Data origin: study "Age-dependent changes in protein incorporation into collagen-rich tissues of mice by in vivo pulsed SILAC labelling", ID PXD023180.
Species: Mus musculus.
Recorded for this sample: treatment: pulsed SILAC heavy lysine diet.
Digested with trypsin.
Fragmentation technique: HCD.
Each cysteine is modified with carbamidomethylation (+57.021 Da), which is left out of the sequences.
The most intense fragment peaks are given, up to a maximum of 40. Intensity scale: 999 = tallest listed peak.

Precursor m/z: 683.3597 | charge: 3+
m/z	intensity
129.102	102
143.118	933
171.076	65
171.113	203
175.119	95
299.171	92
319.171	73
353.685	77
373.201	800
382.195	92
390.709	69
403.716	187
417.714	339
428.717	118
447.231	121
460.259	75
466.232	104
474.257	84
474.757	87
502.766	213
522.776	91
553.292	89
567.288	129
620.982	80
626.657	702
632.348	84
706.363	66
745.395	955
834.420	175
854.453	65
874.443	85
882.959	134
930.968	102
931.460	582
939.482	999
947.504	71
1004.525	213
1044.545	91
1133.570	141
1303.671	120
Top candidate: GLP(+15.99)GPRGPQGALGEP(+15.99)GKQGSR
Certainty: 0.90
Competing matches: -
Monoisotopic mass: 2047.0559 Da; Error: +0.7 ppm; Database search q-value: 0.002; Protein's organism: Mus musculus; Neutral mass: 2047.057 Da
Labelled peaks:
129.102	102	?
143.118	933	a2
171.076	65	int(P(+15.99)G)
171.113	203	b2
175.119	95	y1
299.171	92	int(P(+15.99)GK)
319.171	73	y3
353.685	77	?
373.201	800	y7^2+
382.195	92	?
390.709	69	?
403.716	187	?
417.714	339	?
428.717	118	y8-18^2+
447.231	121	y4
460.259	75	?
466.232	104	y9^2+
474.257	84	?
474.757	87	?
502.766	213	b11^2+
522.776	91	y10^2+
553.292	89	?
567.288	129	?
620.982	80	?
626.657	702	y19^3+
632.348	84	y6
706.363	66	?
745.395	955	y7
834.420	175	?
854.453	65	y17^2+
874.443	85	y8
882.959	134	y18^2+
930.968	102	y19-17^2+
931.460	582	y9
939.482	999	y19^2+
947.504	71	?
1004.525	213	b11
1044.545	91	y10
1133.570	141	?
1303.671	120	b14